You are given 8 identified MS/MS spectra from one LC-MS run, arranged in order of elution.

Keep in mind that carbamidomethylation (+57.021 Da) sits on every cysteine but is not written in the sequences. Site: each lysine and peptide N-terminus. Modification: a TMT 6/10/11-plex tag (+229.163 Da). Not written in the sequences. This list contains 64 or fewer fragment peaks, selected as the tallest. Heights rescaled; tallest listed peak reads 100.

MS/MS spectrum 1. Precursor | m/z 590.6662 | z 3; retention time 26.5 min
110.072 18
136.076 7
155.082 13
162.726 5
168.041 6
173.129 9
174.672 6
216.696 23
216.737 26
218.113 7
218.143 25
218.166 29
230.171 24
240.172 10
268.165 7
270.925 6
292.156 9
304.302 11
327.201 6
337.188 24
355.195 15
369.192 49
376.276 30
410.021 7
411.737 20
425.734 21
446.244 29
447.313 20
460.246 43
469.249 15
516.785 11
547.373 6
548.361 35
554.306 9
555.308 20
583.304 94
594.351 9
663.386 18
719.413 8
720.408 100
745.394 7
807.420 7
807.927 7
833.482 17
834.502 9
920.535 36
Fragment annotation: y1 +K = 376.28 | y2 +A = 447.31 | y3 +T = 548.36 | y4 +D = 663.39 | y5 +G = 720.41 | y7 +SI = 920.54 | y10(2+) +PGL = 594.35 | b2 +SE = 446.24 | b3 +H = 583.30 | b3(2+) = 292.16 | b5(2+) +PG = 369.19 | b6(2+) +L = 425.73 | b7(2+) +S = 469.25 | b9(2+) +IG = 554.31 | b7-18(2+) = 460.25 | b8-18(2+) = 516.79 | a3 = 555.31 | int(PG) = 155.08 | int(PGL) = 268.17 | int(PGLS) = 355.20 | imm(H) = 110.07 | tag ion = 230.17
Interpretation: SEHPGLSIGDTAK [99%]

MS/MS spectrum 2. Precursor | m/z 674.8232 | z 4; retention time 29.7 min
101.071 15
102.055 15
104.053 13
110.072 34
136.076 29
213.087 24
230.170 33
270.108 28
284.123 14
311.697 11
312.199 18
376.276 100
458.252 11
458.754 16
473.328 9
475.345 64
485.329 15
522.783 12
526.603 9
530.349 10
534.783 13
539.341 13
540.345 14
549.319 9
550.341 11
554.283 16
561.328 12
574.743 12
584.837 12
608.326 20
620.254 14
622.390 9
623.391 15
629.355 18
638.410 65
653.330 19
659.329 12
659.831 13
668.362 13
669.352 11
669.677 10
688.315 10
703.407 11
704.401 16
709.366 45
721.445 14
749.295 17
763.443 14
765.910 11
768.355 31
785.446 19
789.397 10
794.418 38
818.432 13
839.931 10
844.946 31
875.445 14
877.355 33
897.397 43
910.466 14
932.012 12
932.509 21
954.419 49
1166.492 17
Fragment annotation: y1 +K = 376.28 | y2 +P = 473.33 | y3 +G = 530.35 | y10(2+) = 629.36 | y11(2+) +C = 709.37 | y12(2+) +L = 765.91 | y13(2+) +G = 794.42 | y14(2+) +T = 844.95 | y15(2+) +M = 910.47 | b3 +DDC = 620.25 | b4 +E = 749.30 | b5 +Q = 877.36 | imm(Q) = 101.07 | imm(E) = 102.06 | imm(M) = 104.05 | tag ion = 230.17
Interpretation: DDCEQMTGLCSCRPGVAGPK [99%]
Probable second peptide in the scan: TYGGCEGPDAM[Oxidation]YVK (3+, m/z 674.66): y2 = 475.35 | b4 = 608.33 | y3 = 638.41 | b5 = 768.36 | y4 = 785.45 | b6 = 897.40 | b7 = 954.42 | b9 = 1166.49

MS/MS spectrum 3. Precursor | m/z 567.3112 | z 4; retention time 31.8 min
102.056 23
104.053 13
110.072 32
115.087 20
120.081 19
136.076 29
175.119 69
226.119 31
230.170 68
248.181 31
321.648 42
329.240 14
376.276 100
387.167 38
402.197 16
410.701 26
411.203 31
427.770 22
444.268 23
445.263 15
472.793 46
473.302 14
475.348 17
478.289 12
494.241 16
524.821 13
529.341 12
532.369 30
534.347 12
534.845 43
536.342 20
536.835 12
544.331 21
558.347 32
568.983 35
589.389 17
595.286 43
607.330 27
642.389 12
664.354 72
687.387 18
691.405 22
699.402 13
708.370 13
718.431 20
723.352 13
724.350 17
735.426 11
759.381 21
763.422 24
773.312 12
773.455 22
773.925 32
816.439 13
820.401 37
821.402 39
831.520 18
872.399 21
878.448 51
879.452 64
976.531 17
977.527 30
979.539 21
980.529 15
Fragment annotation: y1 +K = 376.28 | y2 +V = 475.35 | y3 +G = 532.37 | y6(2+) +PPQ = 427.77 | y8(2+) +PP = 524.82 | b2 +TN = 445.26 | b3 +I = 558.35 | b4 +E = 687.39 | b5 +E = 816.44 | imm(E) = 102.06 | imm(M) = 104.05 | tag ion = 230.17
Interpretation: TNIEESAM[Oxidation]PPPPPQGVK [99%]
Probable second peptide in the scan: TFEGVDPQTTSMR (3+, m/z 566.62): y1 = 175.12 | b2 = 478.29 | y4 = 494.24 | y5 = 595.29 | b3 = 607.33 | b4 = 664.35 | y6 = 723.35 | b5 = 763.42 | y7 = 820.40 | b6 = 878.45

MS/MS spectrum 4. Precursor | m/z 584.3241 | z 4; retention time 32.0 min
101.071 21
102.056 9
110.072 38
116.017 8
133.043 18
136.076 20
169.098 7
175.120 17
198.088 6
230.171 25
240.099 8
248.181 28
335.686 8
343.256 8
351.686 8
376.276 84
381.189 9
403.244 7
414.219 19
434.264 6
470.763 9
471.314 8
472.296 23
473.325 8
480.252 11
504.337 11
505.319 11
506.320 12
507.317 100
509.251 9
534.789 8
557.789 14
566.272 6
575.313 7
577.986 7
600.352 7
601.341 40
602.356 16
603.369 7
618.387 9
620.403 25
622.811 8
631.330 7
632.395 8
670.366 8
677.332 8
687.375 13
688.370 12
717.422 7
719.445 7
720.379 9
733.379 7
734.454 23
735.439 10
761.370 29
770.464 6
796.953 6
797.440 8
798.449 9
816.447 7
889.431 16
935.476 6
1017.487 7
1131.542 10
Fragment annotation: y1 +K = 376.28 | y2 +Q = 504.34 | y3 +Q = 632.40 | b6 = 720.38 | b9 +AGS = 935.48 | b5-18 = 631.33 | imm(Q) = 101.07 | tag ion = 230.17
Interpretation: SASSSAAGSPAGLTSLQQQK [90%]
Probable second peptide in the scan: IEECQQNIMK (3+, m/z 584.31): b2 = 472.30 | y2 = 507.32 | b3 = 601.34 | y3 = 620.40 | b4 = 761.37 | b5 = 889.43 | b6 = 1017.49 | b7 = 1131.54

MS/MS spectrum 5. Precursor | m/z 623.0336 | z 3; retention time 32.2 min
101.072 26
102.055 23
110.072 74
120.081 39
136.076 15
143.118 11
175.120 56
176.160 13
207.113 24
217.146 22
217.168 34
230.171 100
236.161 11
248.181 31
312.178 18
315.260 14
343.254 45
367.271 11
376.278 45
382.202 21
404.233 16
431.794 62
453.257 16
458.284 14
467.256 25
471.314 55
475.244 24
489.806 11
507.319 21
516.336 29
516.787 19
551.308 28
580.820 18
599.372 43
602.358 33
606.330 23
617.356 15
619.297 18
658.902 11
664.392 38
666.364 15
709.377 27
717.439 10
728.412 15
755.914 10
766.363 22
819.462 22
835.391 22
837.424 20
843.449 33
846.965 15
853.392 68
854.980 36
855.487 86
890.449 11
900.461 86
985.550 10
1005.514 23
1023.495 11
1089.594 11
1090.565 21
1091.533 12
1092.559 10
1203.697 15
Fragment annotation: y1 +K = 376.28 | y2(2+) +K = 367.27 | y3(2+) +E = 431.79 | y6 +PED = 1203.70 | y6(2+) = 602.36 | y7(2+) +L = 658.90 | b2 +SS = 404.23 | b3 +F = 551.31 | b4 +L = 664.39 | b7 +PED = 1005.51 | p-17(3+) = 617.36 | imm(E) = 102.06 | imm(F) = 120.08 | tag ion = 230.17
Interpretation: SSFLPEDEKK [99%]

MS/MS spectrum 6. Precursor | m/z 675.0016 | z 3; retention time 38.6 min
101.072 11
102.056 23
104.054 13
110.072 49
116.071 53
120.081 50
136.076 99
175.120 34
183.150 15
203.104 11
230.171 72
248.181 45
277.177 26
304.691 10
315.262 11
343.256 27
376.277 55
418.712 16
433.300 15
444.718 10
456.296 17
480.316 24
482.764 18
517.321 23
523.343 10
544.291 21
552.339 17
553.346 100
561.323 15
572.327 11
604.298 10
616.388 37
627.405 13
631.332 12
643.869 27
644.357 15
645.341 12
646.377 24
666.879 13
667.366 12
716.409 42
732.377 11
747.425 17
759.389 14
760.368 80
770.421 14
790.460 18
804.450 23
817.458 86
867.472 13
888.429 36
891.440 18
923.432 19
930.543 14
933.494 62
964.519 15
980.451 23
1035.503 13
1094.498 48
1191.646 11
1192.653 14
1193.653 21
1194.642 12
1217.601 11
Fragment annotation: y1 +P = 116.07 | y2 +S = 203.10 | b3 +SSI = 517.32 | b4 +V = 616.39 | b5 +M = 747.43 | b6 +G = 804.45 | b7 +E = 933.49 | imm(Q) = 101.07 | imm(E) = 102.06 | imm(M) = 104.05 | tag ion = 230.17
Interpretation: SSIVMGEPISQSSSNSSP [90%]

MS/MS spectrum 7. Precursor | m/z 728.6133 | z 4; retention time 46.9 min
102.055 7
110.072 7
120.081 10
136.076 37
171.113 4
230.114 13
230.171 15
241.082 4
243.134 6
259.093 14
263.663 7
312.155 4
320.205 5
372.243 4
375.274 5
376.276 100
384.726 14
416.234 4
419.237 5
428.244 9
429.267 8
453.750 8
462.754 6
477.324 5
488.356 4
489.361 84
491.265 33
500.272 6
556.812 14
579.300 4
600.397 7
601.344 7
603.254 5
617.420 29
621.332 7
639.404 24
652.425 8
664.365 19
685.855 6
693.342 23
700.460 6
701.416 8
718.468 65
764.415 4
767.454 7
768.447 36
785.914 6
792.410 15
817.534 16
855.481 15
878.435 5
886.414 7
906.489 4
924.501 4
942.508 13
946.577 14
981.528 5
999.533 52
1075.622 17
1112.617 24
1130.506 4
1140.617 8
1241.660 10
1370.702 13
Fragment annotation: y1 +K = 376.28 | y2 +L = 489.36 | y3 +Y = 652.43 | y4 +D = 767.45 | y7 +PEF = 1140.62 | b2 +GE = 416.23 | b3 +Y = 579.30 | b4 +N = 693.34 | b5 +V = 792.41 | b13(2+) = 886.41 | b17(2+) = 1130.51 | a5 = 764.42 | imm(E) = 102.06 | imm(H) = 110.07 | imm(F) = 120.08 | imm(Y) = 136.08 | tag ion = 230.17
Interpretation: GEYNVYSTFQSHEPEFDYLK [90%]

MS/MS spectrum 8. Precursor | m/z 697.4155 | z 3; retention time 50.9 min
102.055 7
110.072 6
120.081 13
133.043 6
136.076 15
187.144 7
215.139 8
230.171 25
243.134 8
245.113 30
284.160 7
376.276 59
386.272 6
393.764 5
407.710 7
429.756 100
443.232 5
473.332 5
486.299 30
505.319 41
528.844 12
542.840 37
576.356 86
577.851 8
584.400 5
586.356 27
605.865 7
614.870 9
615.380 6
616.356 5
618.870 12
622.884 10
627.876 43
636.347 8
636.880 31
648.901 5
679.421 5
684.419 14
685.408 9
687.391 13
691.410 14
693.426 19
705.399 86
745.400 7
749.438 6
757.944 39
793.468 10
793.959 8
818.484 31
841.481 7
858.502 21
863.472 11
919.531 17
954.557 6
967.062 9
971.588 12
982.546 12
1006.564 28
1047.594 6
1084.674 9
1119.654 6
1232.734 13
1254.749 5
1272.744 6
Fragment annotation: y1 +K = 376.28 | y2 +E = 505.32 | y3 +A = 576.36 | y4 +E = 705.40 | y5 +L = 818.48 | y6 +T = 919.53 | y7 +S = 1006.56 | y8 +L = 1119.65 | y9 +L = 1232.73 | b1 +R = 386.27 | b5 = 858.50 | b5(2+) = 429.76 | b6 +L = 971.59 | b6(2+) = 486.30 | b7 +L = 1084.67 | b7(2+) = 542.84 | b8(2+) +S = 586.36 | b9 +T = 1272.74 | b9(2+) = 636.88 | b10(2+) +L = 693.43 | b11(2+) +E = 757.94 | b12(2+) +A = 793.47 | y4-18 = 687.39 | b5-17 = 841.48 | b6-17 = 954.56 | b9-18 = 1254.75 | b9-18(2+) = 627.88 | b10-18(2+) = 684.42 | b11-17(2+) = 749.44 | p-18(3+) = 691.41 | int(TL-28) = 187.14 | int(TL) = 215.14 | int(LE) = 243.13 | imm(E) = 102.06 | imm(F) = 120.08 | tag ion = 230.17
Interpretation: RIPFDLLSTLEAEK [99%]

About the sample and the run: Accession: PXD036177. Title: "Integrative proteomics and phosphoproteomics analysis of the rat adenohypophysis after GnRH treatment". Sample organism: Rattus norvegicus. Protein digestion was performed with trypsin. Mass spectrometer: Q Exactive HF. Fragmentation method: HCD.